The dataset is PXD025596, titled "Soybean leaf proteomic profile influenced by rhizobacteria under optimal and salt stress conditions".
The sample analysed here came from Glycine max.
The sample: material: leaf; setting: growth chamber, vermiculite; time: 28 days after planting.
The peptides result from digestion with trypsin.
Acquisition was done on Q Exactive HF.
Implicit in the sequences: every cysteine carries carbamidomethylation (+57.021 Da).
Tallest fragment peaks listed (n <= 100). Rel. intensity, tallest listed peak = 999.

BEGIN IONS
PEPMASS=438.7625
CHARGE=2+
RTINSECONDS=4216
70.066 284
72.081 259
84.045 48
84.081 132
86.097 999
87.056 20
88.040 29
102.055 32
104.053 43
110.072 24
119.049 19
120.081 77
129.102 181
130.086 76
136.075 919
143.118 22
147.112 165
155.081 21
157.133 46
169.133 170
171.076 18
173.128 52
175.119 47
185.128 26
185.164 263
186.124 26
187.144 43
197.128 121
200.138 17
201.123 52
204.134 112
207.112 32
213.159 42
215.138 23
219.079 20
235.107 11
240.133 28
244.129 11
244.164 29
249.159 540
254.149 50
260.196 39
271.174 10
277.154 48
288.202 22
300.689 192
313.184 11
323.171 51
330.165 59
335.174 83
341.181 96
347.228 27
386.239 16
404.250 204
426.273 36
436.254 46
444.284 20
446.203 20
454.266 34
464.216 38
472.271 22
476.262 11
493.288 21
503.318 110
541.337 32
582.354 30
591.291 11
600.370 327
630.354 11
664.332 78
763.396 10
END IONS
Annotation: imm(P) (70.066) | imm(V) (72.081) | imm(K-NH3) (84.081) | imm(L/I) (86.097) | y1-H2O (129.102) | y1-NH3 (130.086) | imm(Y) (136.075) | y1 (147.112) | internal PV-CO (169.133) | internal SL-CO (173.128) | internal PV (197.128) | internal SL (201.123) | internal VGS (244.129) | a2 (249.159) | internal PVG (254.149) | y2 (260.196) | b2 (277.154) | y6 2+ (300.689) | internal PVGS (341.181) | y3 (347.228) | y4-H2O (386.239) | y4 (404.250) | internal PVGSL (454.266) | y5 (503.318) | y6-H2O (582.354) | y6 (600.370)
Putative IDs:
1. YLPVGSLK (0.99)
PTMs: none
Molecular formula: C42H69N9O11
Theoretical neutral mass: 875.5117 Da
Error: -1.4 ppm
Explained intensity: 75%
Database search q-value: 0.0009
Stretches of unproven order: Y1-L2